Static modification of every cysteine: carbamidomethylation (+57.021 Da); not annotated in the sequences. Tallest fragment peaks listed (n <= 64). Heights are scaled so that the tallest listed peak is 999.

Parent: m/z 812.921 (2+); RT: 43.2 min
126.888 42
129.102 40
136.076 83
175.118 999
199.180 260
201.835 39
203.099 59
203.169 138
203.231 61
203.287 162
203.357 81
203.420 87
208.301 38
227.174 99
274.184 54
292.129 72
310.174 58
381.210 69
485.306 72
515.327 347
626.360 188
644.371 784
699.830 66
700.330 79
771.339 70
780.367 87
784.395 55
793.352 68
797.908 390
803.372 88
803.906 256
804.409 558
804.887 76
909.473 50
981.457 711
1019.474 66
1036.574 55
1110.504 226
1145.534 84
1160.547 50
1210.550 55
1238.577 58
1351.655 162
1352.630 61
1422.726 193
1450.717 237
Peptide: none found

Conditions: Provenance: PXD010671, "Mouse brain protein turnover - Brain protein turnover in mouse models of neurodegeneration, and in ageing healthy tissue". Species sampled: Mus musculus. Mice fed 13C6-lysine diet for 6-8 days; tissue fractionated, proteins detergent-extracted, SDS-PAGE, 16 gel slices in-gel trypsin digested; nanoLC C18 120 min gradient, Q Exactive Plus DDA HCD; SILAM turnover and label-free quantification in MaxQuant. The sample: medium: heavy lysine (13C6-lysine) diet. The protease used was trypsin. Fragmentation used: HCD.